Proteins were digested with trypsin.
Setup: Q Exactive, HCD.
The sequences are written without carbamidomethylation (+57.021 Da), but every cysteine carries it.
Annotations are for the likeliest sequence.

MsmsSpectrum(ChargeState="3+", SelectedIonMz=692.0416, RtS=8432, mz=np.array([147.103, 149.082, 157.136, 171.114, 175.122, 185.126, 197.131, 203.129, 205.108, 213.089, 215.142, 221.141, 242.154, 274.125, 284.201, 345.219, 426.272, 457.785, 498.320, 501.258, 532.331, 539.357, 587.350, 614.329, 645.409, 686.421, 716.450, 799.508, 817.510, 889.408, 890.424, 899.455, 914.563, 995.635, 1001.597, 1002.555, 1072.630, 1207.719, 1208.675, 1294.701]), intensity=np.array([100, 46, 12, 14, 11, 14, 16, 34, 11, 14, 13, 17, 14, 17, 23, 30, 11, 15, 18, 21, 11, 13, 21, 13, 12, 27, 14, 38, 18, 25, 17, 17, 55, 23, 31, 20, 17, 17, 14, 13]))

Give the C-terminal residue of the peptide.
Arginine (R)

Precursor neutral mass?
2073.103 Da, calculated as (m/z − 1.00728) × 3.

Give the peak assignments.
y1 = 175.122; y4 = 532.331; y5 = 645.409; y6 = 716.450; y7 = 817.510; y8 = 914.563; y8^2 = 457.785; y9 = 1001.597; y10 = 1072.630; b2 = 274.125; b4 = 501.258; b5 = 614.329; b7 = 889.408; y7-H2O = 799.508

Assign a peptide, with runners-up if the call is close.
ICVQLCDLASPTALLIMR
Confidence in the match: 0.99

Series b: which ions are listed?
b2, b4, b5 and b7.

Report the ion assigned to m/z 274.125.
The peak at m/z 274.125 is the ion b2, which here means the first 2 residues (IC), charge 1+.

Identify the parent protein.
Protein virilizer homolog (VIRMA, Q69YN4), residues 1180 to 1197.

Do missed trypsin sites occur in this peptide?
There are none.